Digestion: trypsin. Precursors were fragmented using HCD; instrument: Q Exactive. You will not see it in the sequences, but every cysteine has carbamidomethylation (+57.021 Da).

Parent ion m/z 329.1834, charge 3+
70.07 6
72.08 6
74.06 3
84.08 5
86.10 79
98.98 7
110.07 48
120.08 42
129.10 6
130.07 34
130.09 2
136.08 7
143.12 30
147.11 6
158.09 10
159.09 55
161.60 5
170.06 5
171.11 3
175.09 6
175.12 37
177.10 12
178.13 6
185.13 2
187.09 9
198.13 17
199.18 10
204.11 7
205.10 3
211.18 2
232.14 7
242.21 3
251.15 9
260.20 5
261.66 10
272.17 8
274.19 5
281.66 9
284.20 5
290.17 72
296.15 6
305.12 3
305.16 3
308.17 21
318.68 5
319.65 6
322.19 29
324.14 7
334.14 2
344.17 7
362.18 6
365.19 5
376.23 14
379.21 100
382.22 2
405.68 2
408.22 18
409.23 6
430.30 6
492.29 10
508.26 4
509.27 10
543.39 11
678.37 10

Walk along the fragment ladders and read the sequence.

Since the precursor at m/z 329.1834 has charge 3+, its neutral mass is 984.528 Da.

The y ions, taken from the C-terminus, build up from water plus a proton (19.018):
y1 175.12: +156.10 = R
y2 322.19: +147.07 = F
y3 379.21: +57.02 = G
y4 492.29: +113.08 = L/I
y5 678.37: +186.08 = W
The last y ion falls 307.17 short of MH+, which corresponds to a gap of unknown composition

b ladder as read from the N-terminus, with a proton (1.007) as the base:
b2 171.11: +170.10 = tentatively A + V, or G + L/I, order unknown
b3 308.17: +137.06 = H

Partial sequence: <170.10>HWLGFR. I and L are not distinguished.

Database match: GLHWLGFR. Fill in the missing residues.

- GL: calculated 170.106, observed 170.10
Peptide mass: 984.529 Da (calculated).

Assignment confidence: very high
Assigned peaks:
ion	m/z
immonium L/I	86.10
immonium H	110.07
immonium F	120.08
a2+	143.12
y1-NH3+	158.09
immonium W	159.09
y2++	161.60
b2+	171.11
y1+	175.12
internal-GF-CO	177.10
internal-GF	205.10
internal-LH	251.15
internal-HW-CO	296.15
y2-NH3+	305.16
b3+	308.17
y2+	322.19
internal-HW	324.14
y3-NH3+	362.18
y3+	379.21
y6++	408.22
y4+	492.29
y5+	678.37